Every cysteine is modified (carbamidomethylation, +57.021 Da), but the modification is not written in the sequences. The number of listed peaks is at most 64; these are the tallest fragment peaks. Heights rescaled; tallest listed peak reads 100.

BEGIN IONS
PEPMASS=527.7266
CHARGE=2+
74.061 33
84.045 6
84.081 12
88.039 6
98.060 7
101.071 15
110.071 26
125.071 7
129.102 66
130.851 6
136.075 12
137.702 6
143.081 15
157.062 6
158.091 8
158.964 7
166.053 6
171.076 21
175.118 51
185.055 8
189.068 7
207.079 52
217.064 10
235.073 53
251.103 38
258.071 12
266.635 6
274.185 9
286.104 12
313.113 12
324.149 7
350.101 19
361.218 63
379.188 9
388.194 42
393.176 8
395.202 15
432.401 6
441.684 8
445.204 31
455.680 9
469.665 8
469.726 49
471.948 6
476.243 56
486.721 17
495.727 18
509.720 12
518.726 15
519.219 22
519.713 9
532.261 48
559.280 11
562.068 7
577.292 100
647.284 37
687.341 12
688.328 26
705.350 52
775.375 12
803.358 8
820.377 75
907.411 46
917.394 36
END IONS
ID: M[+15.9949]SDQTDSVR
Match confidence: 0.99
Elemental formula: C39H67N13O19S | Error: -1.0 ppm | Explained intensity: 55% | Residues whose order the peaks leave open: none
Ions assigned:
y(1): 175.118
y(2): 274.185
y(3): 361.218
y(4): 476.243
y(5): 577.292
y(6): 705.350
y(7): 820.377
y(8): 907.411
b(2): 235.073
b(3): 350.101
y(1)-NH3: 158.091
y(5)-H2O: 559.280
y(6)-H2O: 687.341
y(6)-NH3: 688.328
y(7)-NH3: 803.358
y(8)-H2O++: 445.204
b(2)-CH4SO: 171.076
b(2)-H2O: 217.064
b(3)-CH4SO: 286.104
a(2): 207.079
precursor-CH4SO++: 495.727
imm(T): 74.061
imm(Q-NH3): 84.045
imm(D): 88.039
imm(Q): 101.071

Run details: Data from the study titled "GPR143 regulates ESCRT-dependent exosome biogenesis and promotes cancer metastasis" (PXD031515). The sample under study is from Homo sapiens. Instrument of acquisition: Q Exactive.